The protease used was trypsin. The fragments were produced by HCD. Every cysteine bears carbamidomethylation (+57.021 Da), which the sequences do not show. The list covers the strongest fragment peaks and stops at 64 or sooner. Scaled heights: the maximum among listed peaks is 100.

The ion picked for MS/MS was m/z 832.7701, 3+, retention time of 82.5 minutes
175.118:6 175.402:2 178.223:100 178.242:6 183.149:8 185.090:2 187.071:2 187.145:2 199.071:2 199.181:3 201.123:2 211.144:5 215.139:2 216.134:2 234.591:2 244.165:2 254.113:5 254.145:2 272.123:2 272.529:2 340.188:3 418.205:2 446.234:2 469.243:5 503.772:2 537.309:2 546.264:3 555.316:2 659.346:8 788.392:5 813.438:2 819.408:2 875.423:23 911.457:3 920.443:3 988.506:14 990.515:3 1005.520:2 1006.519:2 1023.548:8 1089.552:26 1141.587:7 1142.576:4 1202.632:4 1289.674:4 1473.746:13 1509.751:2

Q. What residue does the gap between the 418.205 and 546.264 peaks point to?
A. The spacing of 128.059 matches glutamine (Q), whose residue mass is 128.059.

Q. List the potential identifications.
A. PLESKPGSNLPSSITLSEIQQDR (99%)

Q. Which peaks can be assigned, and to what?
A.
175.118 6 y1
175.402 2 ?
178.223 100 ?
178.242 6 ?
183.149 8 a2
185.090 2 ?
187.071 2 ?
187.145 2 int. IT-CO
199.071 2 ?
199.181 3 ?
201.123 2 int. SI
211.144 5 b2
215.139 2 int. IT
216.134 2 int. SK
234.591 2 ?
244.165 2 ?
254.113 5 int. PSS-H2O
254.145 2 ?
272.123 2 int. PSS
272.529 2 ?
340.188 3 b3
418.205 2 y3
446.234 2 ?
469.243 5 int. PGSNL
503.772 2 b10-NH3^2+
537.309 2 b5-H2O
546.264 3 y4
555.316 2 b5
659.346 8 y5
788.392 5 y6
813.438 2 ?
819.408 2 ?
875.423 23 y7
911.457 3 ?
920.443 3 ?
988.506 14 y8
990.515 3 ?
1005.520 2 ?
1006.519 2 b10-NH3
1023.548 8 b10
1089.552 26 y9
1141.587 7 ?
1142.576 4 ?
1202.632 4 y10
1289.674 4 y11
1473.746 13 y13
1509.751 2 ?